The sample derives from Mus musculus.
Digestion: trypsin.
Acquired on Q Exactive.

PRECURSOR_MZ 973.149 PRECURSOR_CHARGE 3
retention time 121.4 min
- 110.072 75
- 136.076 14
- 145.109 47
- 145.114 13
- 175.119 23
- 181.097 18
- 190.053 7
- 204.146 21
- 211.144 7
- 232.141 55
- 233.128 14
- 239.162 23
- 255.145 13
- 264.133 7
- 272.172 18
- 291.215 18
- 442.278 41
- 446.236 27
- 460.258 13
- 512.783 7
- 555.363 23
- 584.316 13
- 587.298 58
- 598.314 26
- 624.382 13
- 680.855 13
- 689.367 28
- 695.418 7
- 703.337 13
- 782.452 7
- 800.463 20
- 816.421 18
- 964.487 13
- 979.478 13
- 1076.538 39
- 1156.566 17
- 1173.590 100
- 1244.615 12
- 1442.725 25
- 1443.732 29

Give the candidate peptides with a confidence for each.
(+144.10)-SPLLSASHSGNVT(+79.97)PTAPPYLQESSPR (98%)

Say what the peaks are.
110.072 is immonium H, 136.076 is immonium Y, 145.109 is intact tag, 175.119 is y_1, 204.146 is a_1, 211.144 is int. PL, 232.141 is b_1, 255.145 is y_2-NH3, 272.172 is y_2, 442.278 is b_3, 446.236 is y_4, 460.258 is b_8-H2O++, 512.783 is b_9++, 555.363 is b_4, 587.298 is y_10++, 598.314 is b_11++, 624.382 is b_5-H2O, 689.367 is b_13-H3PO4++, 695.418 is b_6-H2O, 703.337 is y_6, 782.452 is b_7-H2O, 800.463 is b_7, 816.421 is y_7, 979.478 is y_8, 1076.538 is y_9, 1156.566 is y_10-NH3, 1173.590 is y_10, 1442.725 is y_13, 1443.732 is y_13 iso1

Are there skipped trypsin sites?
No.